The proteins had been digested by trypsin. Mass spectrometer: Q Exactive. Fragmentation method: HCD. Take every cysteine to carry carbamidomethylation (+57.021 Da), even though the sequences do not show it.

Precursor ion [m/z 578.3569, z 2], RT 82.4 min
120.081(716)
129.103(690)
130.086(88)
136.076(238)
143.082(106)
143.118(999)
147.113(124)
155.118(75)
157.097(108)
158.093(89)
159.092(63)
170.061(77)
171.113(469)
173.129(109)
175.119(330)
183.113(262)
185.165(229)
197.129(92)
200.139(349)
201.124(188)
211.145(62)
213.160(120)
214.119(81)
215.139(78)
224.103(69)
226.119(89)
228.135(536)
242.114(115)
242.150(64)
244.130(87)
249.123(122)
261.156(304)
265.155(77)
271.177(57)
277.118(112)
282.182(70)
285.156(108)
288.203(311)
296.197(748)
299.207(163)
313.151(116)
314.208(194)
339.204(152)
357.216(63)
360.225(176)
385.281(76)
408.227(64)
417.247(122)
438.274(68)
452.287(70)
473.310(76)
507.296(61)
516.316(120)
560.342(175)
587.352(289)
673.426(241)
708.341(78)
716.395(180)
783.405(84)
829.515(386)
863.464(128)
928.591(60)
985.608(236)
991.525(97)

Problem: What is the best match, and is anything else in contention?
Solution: AVGVGVLSLVNK
Conf.: very high
Alternative assignments: n/a

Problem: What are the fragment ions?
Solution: 147.113 = y1+ | 261.156 = y2+ | 360.225 = y3+ | 473.310 = y4+ | 560.342 = y5+ | 673.426 = y6+ | 829.515 = y8+ | 928.591 = y9+ | 985.608 = y10+ | 171.113 = b2+ | 228.135 = b3+ | 129.103 = y1-H2O+ | 130.086 = y1-NH3+ | 244.130 = y2-NH3+ | 143.118 = a2+ | 200.139 = a3+ | 214.119 = internal GVG | 296.197 = internal LSL-H2O | 314.208 = internal LSL | 357.216 = internal GVLS

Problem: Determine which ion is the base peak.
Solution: m/z 143.118: a2+, the first 2 residues (AV), charge 1+, minus CO.

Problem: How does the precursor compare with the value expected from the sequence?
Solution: Calculated m/z: 578.3584; error: -2.6 ppm.